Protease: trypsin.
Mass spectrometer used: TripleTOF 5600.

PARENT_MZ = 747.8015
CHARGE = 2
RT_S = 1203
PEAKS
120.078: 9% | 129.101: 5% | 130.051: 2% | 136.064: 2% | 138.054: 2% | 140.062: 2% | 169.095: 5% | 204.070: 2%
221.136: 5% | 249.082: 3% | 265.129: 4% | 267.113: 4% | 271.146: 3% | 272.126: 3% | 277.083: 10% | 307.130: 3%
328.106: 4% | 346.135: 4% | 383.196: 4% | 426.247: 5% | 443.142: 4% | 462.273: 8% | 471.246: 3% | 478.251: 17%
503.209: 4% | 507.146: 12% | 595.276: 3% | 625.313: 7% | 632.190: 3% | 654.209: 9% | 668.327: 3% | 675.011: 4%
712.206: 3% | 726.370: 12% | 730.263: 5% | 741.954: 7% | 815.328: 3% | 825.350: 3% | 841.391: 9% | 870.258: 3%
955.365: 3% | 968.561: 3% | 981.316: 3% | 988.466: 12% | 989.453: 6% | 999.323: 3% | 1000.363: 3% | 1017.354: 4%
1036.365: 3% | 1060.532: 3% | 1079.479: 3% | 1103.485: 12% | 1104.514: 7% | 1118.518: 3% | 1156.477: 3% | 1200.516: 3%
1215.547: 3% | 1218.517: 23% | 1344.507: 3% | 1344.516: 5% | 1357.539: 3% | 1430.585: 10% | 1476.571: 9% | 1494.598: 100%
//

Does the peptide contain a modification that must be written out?
Yes; oxidation on M1.

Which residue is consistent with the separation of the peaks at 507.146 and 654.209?
A residue mass of 147.068, that of phenylalanine (F), matches the observed gap of 147.063.

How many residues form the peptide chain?
The peptide has 12 residues.

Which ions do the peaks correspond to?
120.08  immonium F
129.10  y1-H2O
277.08  b2
443.14  b4-CH4SO
478.25  y4
507.15  b4
625.31  y5
654.21  b5
726.37  y6
841.39  y7
988.47  y8
1017.35  b8
1103.49  y9
1200.52  y10-H2O
1218.52  y10
1494.60  parent

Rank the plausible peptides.
M[Oxidation]EDDFDTFTETK, 99%

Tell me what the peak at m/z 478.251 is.
mz=478.251; ion=y4; description=the last 4 residues (TETK), charge 1+